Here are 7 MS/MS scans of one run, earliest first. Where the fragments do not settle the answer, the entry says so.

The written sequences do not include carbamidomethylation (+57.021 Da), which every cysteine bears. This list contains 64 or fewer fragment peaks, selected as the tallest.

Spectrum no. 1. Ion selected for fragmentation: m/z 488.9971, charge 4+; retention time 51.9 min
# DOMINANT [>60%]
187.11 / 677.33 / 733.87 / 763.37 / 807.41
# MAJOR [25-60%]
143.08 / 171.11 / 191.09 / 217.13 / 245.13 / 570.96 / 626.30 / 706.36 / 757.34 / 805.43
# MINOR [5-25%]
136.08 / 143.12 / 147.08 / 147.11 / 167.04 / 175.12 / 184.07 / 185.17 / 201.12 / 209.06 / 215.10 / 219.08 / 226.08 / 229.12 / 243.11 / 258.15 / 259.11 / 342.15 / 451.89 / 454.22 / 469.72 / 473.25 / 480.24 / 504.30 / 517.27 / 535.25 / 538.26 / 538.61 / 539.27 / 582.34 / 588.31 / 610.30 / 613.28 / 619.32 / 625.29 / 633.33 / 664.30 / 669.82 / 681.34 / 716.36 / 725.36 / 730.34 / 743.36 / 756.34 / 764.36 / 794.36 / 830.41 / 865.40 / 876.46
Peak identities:
mz,ion
136.08,immonium Y
147.11,y_1
226.08,b_2-NH3
243.11,b_2
451.89,y_12 3+
480.24,b_8-NH3 2+
504.30,y_4
517.27,b_9 2+
538.61,y_14 3+
570.96,y_15 3+
633.33,y_5
677.33,y_12 2+
725.36,y_13-NH3 2+
733.87,y_13 2+
807.41,y_14 2+
Candidate peptides:
1) NQPFLGYRGSQ(deam)AESNRK, very likely, 90%

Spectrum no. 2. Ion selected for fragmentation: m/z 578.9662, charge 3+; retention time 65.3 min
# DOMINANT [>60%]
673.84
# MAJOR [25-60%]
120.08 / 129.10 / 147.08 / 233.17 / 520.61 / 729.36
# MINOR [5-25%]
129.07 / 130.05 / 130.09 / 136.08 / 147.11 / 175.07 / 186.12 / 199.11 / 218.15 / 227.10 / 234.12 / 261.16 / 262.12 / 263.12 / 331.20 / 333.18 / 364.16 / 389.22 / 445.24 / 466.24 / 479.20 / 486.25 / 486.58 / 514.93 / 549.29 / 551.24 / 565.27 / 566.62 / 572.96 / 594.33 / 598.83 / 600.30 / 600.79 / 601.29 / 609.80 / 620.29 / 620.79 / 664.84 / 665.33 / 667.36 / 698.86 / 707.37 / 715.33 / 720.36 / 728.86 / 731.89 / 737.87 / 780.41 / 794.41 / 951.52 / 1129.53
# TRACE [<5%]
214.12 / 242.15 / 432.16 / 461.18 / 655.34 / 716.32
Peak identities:
mz,ion
120.08,immonium F
129.10,y_1-H2O
130.09,y_1-NH3
147.11,y_1
218.15,y_2
233.17,a_2
242.15,LQ internal
261.16,b_2
333.18,y_3
389.22,b_3
664.84,y_12-H2O 2+
665.33,y_12-NH3 2+
673.84,y_12 2+
728.86,y_13-H2O 2+
729.36,y_13-NH3 2+
737.87,y_13 2+
794.41,y_14 2+
Candidate peptides:
1) FLQPGSQ(deam)RKPFDDAK, likely, 70%

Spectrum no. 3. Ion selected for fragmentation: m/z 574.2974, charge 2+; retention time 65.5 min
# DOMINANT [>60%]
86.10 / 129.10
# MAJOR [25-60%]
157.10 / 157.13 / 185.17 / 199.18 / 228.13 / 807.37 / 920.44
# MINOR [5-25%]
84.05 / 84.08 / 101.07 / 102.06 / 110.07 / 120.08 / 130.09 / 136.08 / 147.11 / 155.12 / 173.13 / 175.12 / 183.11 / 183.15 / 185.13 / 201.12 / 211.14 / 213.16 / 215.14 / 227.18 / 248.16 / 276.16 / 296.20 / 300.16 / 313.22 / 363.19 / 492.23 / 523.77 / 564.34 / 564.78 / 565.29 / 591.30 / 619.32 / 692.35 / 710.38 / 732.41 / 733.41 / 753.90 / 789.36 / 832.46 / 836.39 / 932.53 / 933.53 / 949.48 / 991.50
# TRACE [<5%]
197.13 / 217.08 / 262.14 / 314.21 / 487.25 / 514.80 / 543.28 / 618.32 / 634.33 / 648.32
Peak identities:
mz,ion
84.05,immonium E-H2O
84.08,immonium K-NH3
86.10,immonium L/I
102.06,immonium E
129.10,a_2
130.09,y_1-NH3
147.11,y_1
157.10,b_2
157.13,AI-CO internal
173.13,TV-CO internal
183.11,TV-H2O internal
185.13,AI internal
201.12,TV internal
217.08,DT internal
228.13,b_3
248.16,y_2
300.16,AID internal
363.19,y_3
487.25,y_9-H2O 2+
492.23,y_4
565.29,prec-H2O 2+
591.30,y_5
692.35,y_6
789.36,y_7-H2O
807.37,y_7
991.50,y_9
Candidate peptides:
1) GVAIDTVEDTK, near certain, 99%

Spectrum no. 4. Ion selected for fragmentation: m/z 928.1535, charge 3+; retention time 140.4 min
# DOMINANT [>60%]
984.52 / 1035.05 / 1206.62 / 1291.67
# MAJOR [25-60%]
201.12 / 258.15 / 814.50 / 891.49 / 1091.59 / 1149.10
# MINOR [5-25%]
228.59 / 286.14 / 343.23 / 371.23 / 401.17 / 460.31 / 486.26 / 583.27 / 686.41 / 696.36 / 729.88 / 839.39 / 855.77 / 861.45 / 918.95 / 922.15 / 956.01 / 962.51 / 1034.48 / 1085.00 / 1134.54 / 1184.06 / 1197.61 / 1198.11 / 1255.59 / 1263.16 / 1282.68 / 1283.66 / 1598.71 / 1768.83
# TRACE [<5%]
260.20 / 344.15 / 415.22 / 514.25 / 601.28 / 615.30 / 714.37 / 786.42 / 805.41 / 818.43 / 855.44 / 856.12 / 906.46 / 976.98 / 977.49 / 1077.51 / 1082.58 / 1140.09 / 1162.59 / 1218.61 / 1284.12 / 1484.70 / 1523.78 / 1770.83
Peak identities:
mz,ion
201.12,b_2
258.15,b_3
260.20,y_2
286.14,GID internal
343.23,a_4
344.15,IDD internal
371.23,b_4
401.17,GIDD internal
460.31,y_4
486.26,b_5
583.27,b_6-H2O
601.28,b_6
686.41,y_6
696.36,b_7-H2O
714.37,b_7
729.88,y_12 2+
786.42,y_13 2+
814.50,y_7
861.45,b_16-NH3 2+
891.49,y_15 2+
918.95,b_17-NH3 2+
922.15,prec-H2O 3+
956.01,y_16 2+
984.52,y_17 2+
1035.05,y_18 2+
1082.58,y_19-H2O 2+
1091.59,y_19 2+
1140.09,y_20-H2O 2+
1149.10,y_20 2+
1197.61,y_21-H2O 2+
1198.11,y_21-NH3 2+
1206.62,y_21 2+
1263.16,y_22 2+
1291.67,y_23 2+
Candidate peptides:
1) TVGIDDLTGEPLIQ(deam)REDDKPETVIK, very likely, 90%

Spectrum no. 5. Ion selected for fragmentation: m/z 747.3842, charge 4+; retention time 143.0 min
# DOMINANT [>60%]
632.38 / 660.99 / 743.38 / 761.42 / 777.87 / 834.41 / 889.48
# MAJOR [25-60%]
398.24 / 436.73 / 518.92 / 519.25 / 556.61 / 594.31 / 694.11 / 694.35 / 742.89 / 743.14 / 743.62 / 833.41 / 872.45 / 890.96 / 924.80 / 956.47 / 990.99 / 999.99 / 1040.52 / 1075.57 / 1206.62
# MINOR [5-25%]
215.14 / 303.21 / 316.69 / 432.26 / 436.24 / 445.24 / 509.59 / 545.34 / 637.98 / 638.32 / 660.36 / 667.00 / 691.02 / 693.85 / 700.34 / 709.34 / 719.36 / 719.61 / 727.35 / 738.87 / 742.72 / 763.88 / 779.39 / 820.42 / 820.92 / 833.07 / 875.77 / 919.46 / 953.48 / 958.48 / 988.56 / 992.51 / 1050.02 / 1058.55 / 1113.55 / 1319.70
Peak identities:
mz,ion
518.92,b_15 3+
519.25,b_15 3+ isotope
556.61,b_16 3+
594.31,b_17 3+
660.36,y_12 2+
727.35,b_14 2+
742.89,prec-H2O 4+
743.14,prec-H2O 4+ isotope
777.87,b_15 2+
834.41,b_16 2+
890.96,b_17 2+
919.46,b_18 2+
1206.62,y_11
1319.70,y_12
Candidate peptides:
1) MGM(diox)PSGLAHRIAAQTLLGTAKM(ox)LQQEGK, long shot, 15%
2) M(diox)GMPSGLAHRIAAQTLLGTAKM(ox)LQQEGK, long shot, 10%

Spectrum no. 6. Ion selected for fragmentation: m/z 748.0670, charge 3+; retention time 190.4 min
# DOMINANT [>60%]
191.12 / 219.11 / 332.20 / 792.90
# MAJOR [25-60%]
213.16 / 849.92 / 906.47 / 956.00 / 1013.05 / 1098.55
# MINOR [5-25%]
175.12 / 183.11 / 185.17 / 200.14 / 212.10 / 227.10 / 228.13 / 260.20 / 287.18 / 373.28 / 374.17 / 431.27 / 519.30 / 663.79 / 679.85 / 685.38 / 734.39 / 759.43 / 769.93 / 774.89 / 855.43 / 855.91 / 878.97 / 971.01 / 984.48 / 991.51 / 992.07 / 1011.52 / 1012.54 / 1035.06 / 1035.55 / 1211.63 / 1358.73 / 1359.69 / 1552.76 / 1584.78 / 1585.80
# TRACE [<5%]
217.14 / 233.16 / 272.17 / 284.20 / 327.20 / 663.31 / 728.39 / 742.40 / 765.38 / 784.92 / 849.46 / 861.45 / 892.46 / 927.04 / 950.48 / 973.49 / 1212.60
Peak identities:
mz,ion
185.17,IV-CO internal
191.12,a_2
200.14,LN-CO internal
212.10,NP internal
213.16,IV internal
219.11,b_2
227.10,PE internal
228.13,LN internal
260.20,y_2
327.20,VLN internal
332.20,b_3
373.28,y_3
374.17,PEF internal
431.27,b_4
679.85,y_11 2+
742.40,prec-NH3 3+
759.43,y_6
792.90,y_13 2+
849.92,y_14 2+
906.47,y_15 2+
956.00,y_16 2+
1011.52,y_8
1012.54,y_17 2+
1013.05,y_17 2+ isotope
1098.55,y_9
1211.63,y_10
1584.78,y_13
1585.80,y_13 isotope
Candidate peptides:
1) AFIVLNPEFLSHDQEQ(deam)LIK, likely, 75%
2) AFIVLNPEFLSHDQ(deam)EQLIK, long shot, 20%

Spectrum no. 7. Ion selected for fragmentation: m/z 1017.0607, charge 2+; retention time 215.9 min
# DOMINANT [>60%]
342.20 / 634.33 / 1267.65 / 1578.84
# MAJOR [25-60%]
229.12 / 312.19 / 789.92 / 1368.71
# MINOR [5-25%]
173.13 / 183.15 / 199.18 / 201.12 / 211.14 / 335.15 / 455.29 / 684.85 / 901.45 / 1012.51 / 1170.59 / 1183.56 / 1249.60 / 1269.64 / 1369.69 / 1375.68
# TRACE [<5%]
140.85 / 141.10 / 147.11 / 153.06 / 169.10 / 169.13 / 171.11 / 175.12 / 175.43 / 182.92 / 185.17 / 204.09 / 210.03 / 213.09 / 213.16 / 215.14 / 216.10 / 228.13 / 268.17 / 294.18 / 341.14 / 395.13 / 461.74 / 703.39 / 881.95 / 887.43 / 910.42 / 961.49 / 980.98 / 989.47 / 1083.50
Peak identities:
mz,ion
141.10,PA-CO internal
169.10,PA internal
175.12,y_1
183.15,LP-CO internal
201.12,a_2
211.14,LP internal
215.14,IT internal
216.10,TN internal
229.12,b_2
294.18,PIT-H2O internal
312.19,PIT internal
335.15,y_2
342.20,b_3
455.29,b_4
634.33,y_11 2+
684.85,y_12 2+
789.92,y_14 2+
901.45,y_7
1170.59,y_10
1267.65,y_11
1368.71,y_12
1578.84,y_14
Candidate peptides:
1) DLLLPITPPATNPLLQ(deam)CR, toss-up, 55%
2) DLLLPITPPATN(deam)PLLQCR, toss-up, 40%

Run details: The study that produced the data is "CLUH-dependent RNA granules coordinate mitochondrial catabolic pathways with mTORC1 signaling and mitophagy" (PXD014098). Sampled organism(s): Mus musculus. Sample details: material: primary hepatocytes; genotype: liver-specific Cluh knockout. The protease here was trypsin. Recorded with HCD fragmentation (instrument: Q Exactive).